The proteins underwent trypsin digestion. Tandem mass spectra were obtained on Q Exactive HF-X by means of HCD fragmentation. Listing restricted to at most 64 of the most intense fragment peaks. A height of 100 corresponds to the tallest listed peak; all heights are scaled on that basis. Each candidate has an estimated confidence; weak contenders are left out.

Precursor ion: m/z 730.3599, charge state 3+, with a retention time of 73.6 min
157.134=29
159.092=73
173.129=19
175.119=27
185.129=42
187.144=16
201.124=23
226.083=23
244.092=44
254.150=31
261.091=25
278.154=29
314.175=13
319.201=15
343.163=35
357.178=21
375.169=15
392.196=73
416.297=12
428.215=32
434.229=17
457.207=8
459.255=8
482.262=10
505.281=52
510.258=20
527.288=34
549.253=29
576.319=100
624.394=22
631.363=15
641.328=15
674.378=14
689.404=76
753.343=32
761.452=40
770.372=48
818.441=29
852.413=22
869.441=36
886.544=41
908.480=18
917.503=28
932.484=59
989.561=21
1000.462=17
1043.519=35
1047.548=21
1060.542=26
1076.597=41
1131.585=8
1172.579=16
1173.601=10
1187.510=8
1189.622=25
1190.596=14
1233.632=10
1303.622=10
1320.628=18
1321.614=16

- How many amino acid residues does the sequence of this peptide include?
  It contains 19 residues.

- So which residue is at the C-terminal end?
  Lysine (K).

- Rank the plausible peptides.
  LAENVNEVMEQNELALNMK
Estimated probability: 99%

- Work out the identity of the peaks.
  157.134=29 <a2>
159.092=73 <unknown>
173.129=19 <unknown>
175.119=27 <unknown>
185.129=42 <b2>
187.144=16 <unknown>
201.124=23 <unknown>
226.083=23 <int(EN-H2O)>
244.092=44 <int(EN)>
254.150=31 <unknown>
261.091=25 <int(ME)>
278.154=29 <y2>
314.175=13 <b3>
319.201=15 <unknown>
343.163=35 <int(ENV)>
357.178=21 <int(NEL)>
375.169=15 <y3-NH3>
392.196=73 <y3>
416.297=12 <unknown>
428.215=32 <b4>
434.229=17 <unknown>
457.207=8 <int(ENVN)>
459.255=8 <unknown>
482.262=10 <unknown>
505.281=52 <y4>
510.258=20 <b5-NH3>
527.288=34 <b5>
549.253=29 <unknown>
576.319=100 <y5>
624.394=22 <unknown>
631.363=15 <unknown>
641.328=15 <b6>
674.378=14 <unknown>
689.404=76 <y6>
753.343=32 <b7-NH3>
761.452=40 <unknown>
770.372=48 <b7>
818.441=29 <y7>
852.413=22 <b8-NH3>
869.441=36 <b8>
886.544=41 <unknown>
908.480=18 <unknown>
917.503=28 <unknown>
932.484=59 <y8>
989.561=21 <unknown>
1000.462=17 <b9>
1043.519=35 <y9-NH3>
1047.548=21 <unknown>
1060.542=26 <y9>
1076.597=41 <unknown>
1131.585=8 <unknown>
1172.579=16 <y10-NH3>
1173.601=10 <unknown>
1187.510=8 <unknown>
1189.622=25 <unknown>
1190.596=14 <unknown>
1233.632=10 <unknown>
1303.622=10 <y11-NH3>
1320.628=18 <y11>
1321.614=16 <unknown>

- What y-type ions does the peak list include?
  y2, y3, y4, y5, y6, y7, y8, y9 and y11.

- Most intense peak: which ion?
  Identity of m/z 576.319: y5 - the last 5 residues (ALNMK), charge 1+.